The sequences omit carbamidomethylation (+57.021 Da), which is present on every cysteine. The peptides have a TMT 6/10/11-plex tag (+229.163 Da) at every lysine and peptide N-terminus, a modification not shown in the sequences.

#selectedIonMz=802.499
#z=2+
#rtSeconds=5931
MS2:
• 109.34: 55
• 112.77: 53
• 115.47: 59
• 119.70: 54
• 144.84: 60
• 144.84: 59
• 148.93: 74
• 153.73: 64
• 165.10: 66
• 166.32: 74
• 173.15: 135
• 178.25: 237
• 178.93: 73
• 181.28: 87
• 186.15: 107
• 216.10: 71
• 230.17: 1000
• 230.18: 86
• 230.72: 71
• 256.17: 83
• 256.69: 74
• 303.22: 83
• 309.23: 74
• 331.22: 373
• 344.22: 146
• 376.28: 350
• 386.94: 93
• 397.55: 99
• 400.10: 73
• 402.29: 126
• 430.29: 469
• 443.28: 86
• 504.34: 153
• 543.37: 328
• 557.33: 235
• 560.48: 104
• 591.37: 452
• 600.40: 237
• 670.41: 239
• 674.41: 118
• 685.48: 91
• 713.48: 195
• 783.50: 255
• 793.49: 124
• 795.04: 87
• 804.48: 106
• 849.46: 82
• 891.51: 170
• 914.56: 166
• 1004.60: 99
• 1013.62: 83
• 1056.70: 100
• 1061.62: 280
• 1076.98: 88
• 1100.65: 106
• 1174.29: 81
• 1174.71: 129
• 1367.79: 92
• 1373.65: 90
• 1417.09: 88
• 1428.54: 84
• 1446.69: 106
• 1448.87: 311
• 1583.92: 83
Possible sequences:
  TVLGLSNVSQK - 0.99
Theoretical neutral mass: 1602.9711 Da
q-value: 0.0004
Source protein: Dihydropteroate synthase DHPS (Dhaf_2792, B8FX97)
Location: 195-205
Protein's organism: Desulfitobacterium hafniense
Precursor neutral mass: 1602.983 Da
Order not fixed by the main ion series: none
Assignments:
- y1, 376.28
- y2, 504.34
- y3, 591.37
- y5, 804.48
- y6, 891.51
- y7, 1004.60
- y8, 1061.62
- y9, 1174.71
- b1, 331.22
- b2, 430.29
- b3, 543.37
- b4, 600.40
- b5, 713.48
- b7, 914.56
- b8, 1013.62
- b9, 1100.65
- a1, 303.22
- a2, 402.29
- a5, 685.48
- precursor-H2O++, 793.49
- SQ internal, 216.10
- tag ion, 230.17

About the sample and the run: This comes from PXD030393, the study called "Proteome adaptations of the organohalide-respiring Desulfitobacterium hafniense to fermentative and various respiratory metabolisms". Species of origin: Desulfitobacterium hafniense DCB-2. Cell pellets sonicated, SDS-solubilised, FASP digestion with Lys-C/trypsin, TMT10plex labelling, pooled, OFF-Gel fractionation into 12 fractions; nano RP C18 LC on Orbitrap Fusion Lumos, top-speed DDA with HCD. Sample details: strain: DCB-2; material: cells; extract: OFF-Gel peptide fraction; fraction: 12. Enzyme used for proteolysis: trypsin. Tandem mass spectra were obtained on Orbitrap Fusion Lumos by means of HCD fragmentation.